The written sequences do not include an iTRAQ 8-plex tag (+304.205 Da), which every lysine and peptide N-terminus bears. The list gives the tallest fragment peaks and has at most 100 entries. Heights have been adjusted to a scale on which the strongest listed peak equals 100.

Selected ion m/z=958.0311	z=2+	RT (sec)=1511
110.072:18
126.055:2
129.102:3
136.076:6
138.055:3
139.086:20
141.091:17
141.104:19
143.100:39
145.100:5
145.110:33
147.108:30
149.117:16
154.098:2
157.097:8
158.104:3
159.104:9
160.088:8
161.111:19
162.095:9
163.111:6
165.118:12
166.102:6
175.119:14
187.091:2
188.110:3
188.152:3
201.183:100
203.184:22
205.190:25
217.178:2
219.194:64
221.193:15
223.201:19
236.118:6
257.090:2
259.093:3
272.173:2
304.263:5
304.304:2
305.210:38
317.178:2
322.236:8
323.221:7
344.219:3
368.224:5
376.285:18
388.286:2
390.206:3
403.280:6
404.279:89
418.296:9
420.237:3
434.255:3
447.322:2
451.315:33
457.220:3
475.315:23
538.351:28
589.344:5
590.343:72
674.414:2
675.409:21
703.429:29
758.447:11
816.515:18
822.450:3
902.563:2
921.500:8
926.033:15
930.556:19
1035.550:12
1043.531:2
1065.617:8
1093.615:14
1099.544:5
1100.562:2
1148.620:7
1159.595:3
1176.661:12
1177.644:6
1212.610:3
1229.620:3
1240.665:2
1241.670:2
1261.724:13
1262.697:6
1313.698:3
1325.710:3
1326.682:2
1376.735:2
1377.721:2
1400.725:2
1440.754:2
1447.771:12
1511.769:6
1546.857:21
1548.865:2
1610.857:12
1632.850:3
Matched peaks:
y1 +K 451.32
y2 +S 538.35
y3 +H 675.41
y4 +M[Oxidation] 822.45
y6 +NY 1099.54
y8 +LL 1325.71
y9 +D 1440.75
y10 +A 1511.77
b1 +V 404.28
b2 +A 475.32
b3 +D 590.34
b4 +L 703.43
b5 +L 816.52
b6 +N 930.56
b7 +Y 1093.62
b8 +M[Oxidation] 1240.67
b9 +H 1377.72
y4-CH4SO 758.45
y6-CH4SO 1035.55
y8-CH4SO 1261.72
b8-CH4SO 1176.66
a1 376.29
a2 447.32
a6 902.56
a7 1065.62
precursor-CH4SO++ 926.03
immonium H 110.07
immonium Y 136.08
whole tag 305.21
b8 iso1 1241.67
What it could be: {"VADLLNYM[Oxidation]HSK": "near certain, 99%"}
Chemical formula: C71[13C]14H139N21[15N]2O24S | Matched intensity: 42% | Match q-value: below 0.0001 | Residues whose order the peaks leave open: none

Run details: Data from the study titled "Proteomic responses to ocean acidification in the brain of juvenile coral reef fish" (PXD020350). Taxonomy: Acanthochromis polyacanthus. Experimental condition: material: whole brain; time: juvenile, 5 weeks old; extract: protein, tryptic peptides, SCX fractionated; mixed channels: control and elevated CO2 (short-term, long-term, inter-generational) for sensitive and tolerant parental phenotypes. The enzyme used for digestion was trypsin. Instrument | Q Exactive HF.